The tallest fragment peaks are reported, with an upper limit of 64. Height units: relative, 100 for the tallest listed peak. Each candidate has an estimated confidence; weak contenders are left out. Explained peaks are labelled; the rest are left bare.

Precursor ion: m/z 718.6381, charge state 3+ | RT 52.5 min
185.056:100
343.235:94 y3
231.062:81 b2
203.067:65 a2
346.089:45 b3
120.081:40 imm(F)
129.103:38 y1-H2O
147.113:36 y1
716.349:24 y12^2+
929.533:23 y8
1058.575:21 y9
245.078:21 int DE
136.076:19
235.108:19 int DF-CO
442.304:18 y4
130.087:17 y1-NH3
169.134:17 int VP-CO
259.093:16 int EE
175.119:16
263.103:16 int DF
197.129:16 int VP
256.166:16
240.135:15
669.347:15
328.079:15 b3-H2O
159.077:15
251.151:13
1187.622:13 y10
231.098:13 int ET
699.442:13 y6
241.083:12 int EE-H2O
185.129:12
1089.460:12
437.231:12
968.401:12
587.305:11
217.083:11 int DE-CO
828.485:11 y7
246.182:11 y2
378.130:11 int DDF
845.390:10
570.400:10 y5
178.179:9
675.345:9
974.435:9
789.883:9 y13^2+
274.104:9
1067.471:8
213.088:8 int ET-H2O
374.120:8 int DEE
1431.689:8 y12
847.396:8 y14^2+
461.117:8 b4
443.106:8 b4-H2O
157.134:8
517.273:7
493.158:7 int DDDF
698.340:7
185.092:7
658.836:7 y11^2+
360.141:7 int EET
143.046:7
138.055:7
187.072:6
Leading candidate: DDDDDFDEEETEEKVPVK
ID confidence: confident
Modifications: none | Theoretical neutral mass: 2152.8808 Da | Error: +5.4 ppm | Share of listed intensity explained: 68% | Backbone bonds with an ion: 16 of 17 | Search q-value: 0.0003 | Protein's organism: Mus musculus | Specificity: one end was not made by the enzyme

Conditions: Sample details: organism: Mus musculus; material: brain; treatment: sialidase. Protease: trypsin. Spectra were recorded on Orbitrap Fusion Lumos using HCD fragmentation.